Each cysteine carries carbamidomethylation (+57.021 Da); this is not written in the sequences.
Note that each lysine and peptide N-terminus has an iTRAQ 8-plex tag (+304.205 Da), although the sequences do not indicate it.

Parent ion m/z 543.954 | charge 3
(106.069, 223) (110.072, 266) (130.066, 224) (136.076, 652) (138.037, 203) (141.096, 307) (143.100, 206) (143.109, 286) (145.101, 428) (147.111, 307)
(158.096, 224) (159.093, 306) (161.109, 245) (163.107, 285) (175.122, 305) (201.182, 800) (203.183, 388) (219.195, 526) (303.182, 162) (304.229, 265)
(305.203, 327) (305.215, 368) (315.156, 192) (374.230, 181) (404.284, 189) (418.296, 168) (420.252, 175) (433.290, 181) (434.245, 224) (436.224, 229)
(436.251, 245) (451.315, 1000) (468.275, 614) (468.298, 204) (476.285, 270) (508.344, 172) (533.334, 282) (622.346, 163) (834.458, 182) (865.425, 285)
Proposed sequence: YPSLSVQDNFR - possible, 60%
Precursor neutral mass: 1628.840 Da
Marked peaks:
(106.069, 223)[unassigned] (110.072, 266)[unassigned] (130.066, 224)[unassigned] (136.076, 652)[imm Y] (138.037, 203)[unassigned] (141.096, 307)[unassigned] (143.100, 206)[unassigned] (143.109, 286)[unassigned] (145.101, 428)[unassigned] (147.111, 307)[unassigned]
(158.096, 224)[unassigned] (159.093, 306)[unassigned] (161.109, 245)[unassigned] (163.107, 285)[unassigned] (175.122, 305)[y1] (201.182, 800)[unassigned] (203.183, 388)[unassigned] (219.195, 526)[unassigned] (303.182, 162)[unassigned] (304.229, 265)[unassigned]
(305.203, 327)[unassigned] (305.215, 368)[intact tag] (315.156, 192)[unassigned] (374.230, 181)[unassigned] (404.284, 189)[unassigned] (418.296, 168)[unassigned] (420.252, 175)[unassigned] (433.290, 181)[unassigned] (434.245, 224)[unassigned] (436.224, 229)[y3]
(436.251, 245)[unassigned] (451.315, 1000)[unassigned] (468.275, 614)[b1] (468.298, 204)[unassigned] (476.285, 270)[unassigned] (508.344, 172)[unassigned] (533.334, 282)[unassigned] (622.346, 163)[unassigned] (834.458, 182)[b5-H2O] (865.425, 285)[y7]

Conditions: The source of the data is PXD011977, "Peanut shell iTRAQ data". Organism(s): Arachis hypogaea. Sample conditions: run type: fraction series; material: shell; extract: high-pH reversed-phase peptide fraction; itraq channels: mixed treatment conditions. Protein cleavage by trypsin. Spectrometer: TripleTOF 5600.